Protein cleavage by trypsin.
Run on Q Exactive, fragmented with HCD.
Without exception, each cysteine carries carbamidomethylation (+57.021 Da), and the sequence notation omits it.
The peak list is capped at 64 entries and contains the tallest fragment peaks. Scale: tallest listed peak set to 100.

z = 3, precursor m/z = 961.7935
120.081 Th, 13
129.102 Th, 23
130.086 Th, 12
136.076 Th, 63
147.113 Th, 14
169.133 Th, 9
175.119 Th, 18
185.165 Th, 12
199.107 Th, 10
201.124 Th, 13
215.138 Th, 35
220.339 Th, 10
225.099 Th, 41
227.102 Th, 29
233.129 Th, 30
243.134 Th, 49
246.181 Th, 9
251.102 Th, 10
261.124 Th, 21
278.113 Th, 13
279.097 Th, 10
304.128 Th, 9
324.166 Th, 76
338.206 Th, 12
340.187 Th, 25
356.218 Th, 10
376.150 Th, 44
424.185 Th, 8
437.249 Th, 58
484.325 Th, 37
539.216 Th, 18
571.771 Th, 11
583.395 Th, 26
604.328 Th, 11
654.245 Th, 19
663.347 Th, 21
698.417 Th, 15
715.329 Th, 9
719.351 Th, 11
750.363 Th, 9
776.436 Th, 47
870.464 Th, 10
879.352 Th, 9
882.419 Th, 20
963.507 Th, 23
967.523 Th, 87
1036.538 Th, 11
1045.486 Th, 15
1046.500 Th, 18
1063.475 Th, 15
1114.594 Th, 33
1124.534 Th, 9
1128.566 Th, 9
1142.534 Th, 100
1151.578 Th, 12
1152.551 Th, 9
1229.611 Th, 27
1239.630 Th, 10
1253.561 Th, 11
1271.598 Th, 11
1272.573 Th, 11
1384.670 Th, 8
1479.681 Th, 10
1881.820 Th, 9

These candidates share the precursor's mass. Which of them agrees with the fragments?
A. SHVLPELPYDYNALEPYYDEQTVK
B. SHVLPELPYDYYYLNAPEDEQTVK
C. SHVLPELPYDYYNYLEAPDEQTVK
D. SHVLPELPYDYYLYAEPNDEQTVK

(A)
Matched fragment ions of the b and y series: 17 for A, 11 for B, 11 for C and 11 for D.

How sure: confident
Identified fragments:
129.102  y_1-H2O
130.086  y_1-NH3
136.076  imm(Y)
147.113  y_1
199.107  PE-CO internal
201.124  TV internal
215.138  EL-CO internal
225.099  b_2
227.102  PE internal
233.129  PY-CO internal
243.134  EL internal
246.181  y_2
251.102  YD-CO internal
261.124  PY internal
278.113  YN internal
279.097  YD internal
324.166  b_3
340.187  LPE internal
376.150  PYD internal
424.185  PYY internal
437.249  b_4
539.216  PYDY internal
571.771  y_9++
604.328  y_5
663.347  b_6
715.329  PELPYD internal
719.351  y_6
750.363  b_13++
776.436  b_7
882.419  y_7
1036.538  b_9
1045.486  y_8
1124.534  y_9-H2O
1142.534  y_9
1151.578  b_10
1253.561  y_10-H2O
1384.670  y_11